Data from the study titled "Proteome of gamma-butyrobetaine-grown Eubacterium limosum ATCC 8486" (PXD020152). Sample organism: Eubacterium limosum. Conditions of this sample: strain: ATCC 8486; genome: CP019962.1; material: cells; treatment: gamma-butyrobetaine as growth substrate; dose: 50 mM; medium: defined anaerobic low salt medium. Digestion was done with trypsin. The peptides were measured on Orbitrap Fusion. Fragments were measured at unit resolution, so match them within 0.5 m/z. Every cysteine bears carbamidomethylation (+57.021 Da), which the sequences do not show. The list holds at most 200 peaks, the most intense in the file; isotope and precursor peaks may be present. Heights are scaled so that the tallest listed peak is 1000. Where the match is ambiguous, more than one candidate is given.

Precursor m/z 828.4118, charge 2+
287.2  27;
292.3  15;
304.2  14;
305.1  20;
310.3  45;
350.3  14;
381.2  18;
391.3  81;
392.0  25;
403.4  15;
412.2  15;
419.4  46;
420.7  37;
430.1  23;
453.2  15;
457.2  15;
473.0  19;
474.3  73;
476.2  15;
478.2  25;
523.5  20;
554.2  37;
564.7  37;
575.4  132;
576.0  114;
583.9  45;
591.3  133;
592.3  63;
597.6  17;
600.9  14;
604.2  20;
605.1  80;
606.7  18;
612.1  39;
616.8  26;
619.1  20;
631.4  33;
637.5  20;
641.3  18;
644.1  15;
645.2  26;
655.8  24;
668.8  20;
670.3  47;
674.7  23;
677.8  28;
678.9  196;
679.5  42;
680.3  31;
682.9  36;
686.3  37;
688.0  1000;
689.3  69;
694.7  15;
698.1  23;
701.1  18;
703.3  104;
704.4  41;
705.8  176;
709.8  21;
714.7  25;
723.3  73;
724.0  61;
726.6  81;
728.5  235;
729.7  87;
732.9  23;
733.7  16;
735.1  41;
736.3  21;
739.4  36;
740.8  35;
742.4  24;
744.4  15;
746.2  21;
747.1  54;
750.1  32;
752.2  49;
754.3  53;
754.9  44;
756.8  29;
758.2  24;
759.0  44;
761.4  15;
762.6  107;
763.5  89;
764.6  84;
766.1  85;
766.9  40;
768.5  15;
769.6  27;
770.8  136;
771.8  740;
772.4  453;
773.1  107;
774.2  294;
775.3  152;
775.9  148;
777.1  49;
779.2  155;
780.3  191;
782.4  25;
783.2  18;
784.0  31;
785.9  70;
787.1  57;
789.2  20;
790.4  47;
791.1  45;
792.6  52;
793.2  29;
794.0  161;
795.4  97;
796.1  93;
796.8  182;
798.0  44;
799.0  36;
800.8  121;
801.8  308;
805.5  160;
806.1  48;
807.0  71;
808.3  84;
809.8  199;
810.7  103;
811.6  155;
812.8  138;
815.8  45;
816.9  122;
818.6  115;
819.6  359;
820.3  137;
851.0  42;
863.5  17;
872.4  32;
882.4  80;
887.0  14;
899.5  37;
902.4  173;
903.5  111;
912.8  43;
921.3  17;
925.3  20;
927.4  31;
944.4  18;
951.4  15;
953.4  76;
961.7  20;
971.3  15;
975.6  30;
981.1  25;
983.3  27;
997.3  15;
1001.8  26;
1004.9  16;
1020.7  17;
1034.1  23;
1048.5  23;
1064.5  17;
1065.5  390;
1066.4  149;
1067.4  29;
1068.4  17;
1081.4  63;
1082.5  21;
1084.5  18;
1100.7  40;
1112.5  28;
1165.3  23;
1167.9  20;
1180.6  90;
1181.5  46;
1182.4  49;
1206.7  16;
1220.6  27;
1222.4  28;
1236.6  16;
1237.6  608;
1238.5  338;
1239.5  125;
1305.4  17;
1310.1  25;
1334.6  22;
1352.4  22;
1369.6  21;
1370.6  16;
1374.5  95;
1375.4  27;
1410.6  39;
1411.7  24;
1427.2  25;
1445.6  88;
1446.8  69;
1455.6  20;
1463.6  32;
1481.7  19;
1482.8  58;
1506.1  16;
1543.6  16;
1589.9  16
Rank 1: IPAHGDYQAQTGLER - 99%
Mods: none
Chemical formula: C71H110N22O24
Error: +1.6 ppm
Share of listed intensity explained: 40%
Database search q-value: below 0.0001
Neutral mass: 1654.809 Da
Residues whose order the peaks leave open: G12-R15
Peak identities: a4 at 391.3, y4 at 474.3, y5 at 575.4, b6 at 591.3, b6 isotope at 592.3, y6-NH3 at 686.3, y12++ at 688.0, y6 at 703.3, y6 isotope at 704.4, b7 at 754.3, y14++ at 771.8, y7 at 774.2, y7 isotope at 775.3, p-H2O++ at 819.6, b8 at 882.4, y8 at 902.4, y8 isotope at 903.5, b9 at 953.4, y9-NH3 at 1048.5, y9 at 1065.5, y9 isotope at 1066.4, b10 at 1081.4, b10 isotope at 1082.5, y10 at 1180.6, y10 isotope at 1181.5, b11 at 1182.4, y11 at 1237.6, y11 isotope at 1238.5, b13-H2O at 1334.6, y12 at 1374.5, y12 isotope at 1375.4, y13 at 1445.6, y13 isotope at 1446.8, b14-H2O at 1463.6